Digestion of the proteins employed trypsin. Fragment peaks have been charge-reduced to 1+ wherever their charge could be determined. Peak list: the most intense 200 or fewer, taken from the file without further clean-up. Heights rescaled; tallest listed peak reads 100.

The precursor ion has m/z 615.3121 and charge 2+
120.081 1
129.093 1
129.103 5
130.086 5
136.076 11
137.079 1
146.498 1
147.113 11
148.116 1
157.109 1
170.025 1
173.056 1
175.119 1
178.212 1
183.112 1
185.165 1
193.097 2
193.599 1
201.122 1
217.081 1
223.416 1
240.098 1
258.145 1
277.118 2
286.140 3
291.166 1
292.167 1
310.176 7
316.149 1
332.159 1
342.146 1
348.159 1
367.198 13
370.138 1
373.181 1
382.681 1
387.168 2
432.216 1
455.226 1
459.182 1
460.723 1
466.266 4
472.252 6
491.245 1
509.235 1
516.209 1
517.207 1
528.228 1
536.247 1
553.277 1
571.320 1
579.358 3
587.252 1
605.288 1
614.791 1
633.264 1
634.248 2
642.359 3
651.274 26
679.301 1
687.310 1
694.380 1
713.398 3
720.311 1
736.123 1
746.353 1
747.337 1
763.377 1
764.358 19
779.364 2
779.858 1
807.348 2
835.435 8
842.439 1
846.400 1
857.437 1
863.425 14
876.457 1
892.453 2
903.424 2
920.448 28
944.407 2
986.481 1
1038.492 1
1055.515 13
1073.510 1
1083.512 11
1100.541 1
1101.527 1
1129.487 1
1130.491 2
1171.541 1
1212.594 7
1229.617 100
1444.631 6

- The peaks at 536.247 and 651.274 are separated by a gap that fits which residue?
  That is a gap of 115.027, so it matches aspartate (D) (residue mass 115.027).

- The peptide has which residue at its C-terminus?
  The residue is lysine (K).

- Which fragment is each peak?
  147.113 [y1 +K] | 310.176 [y2 +Y] | 367.198 [y3 +G] | 466.266 [y4 +V] | 694.380 [y6 +DI] | 857.437 [y7 +Y] | 986.481 [y8 +E] | 1073.510 [y9 +S] | 373.181 [b3 +RSE] | 536.247 [b4 +Y] | 651.274 [b5 +D] | 764.358 [b6 +I] | 382.681 [b6++] | 863.425 [b7 +V] | 432.216 [b7++] | 920.448 [b8 +G] | 460.723 [b8++] | 1083.512 [b9 +Y] | 129.103 [y1-H2O] | 130.086 [y1-NH3] | 292.167 [y2-H2O] | 633.264 [b5-H2O] | 634.248 [b5-NH3] | 746.353 [b6-H2O] | 747.337 [b6-NH3] | 846.400 [b7-NH3] | 903.424 [b8-NH3] | 835.435 [a7] | 892.453 [a8] | 1055.515 [a9] | 1229.617 [prec] | 217.081 [int SE] | 136.076 [imm(Y)] | 137.079 [imm(Y) iso1] | 148.116 [y1 iso1]

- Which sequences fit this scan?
  RSEYDIVGYK 99%

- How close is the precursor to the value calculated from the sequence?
  m/z calculated: 615.3117. Resulting error: +0.7 ppm.

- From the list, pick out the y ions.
  y1, y2, y3, y4, y6, y7, y8 and y9.

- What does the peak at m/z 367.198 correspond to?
  The peak at m/z 367.198 is assigned to y3, which represents the last 3 residues (GYK), charge 1+.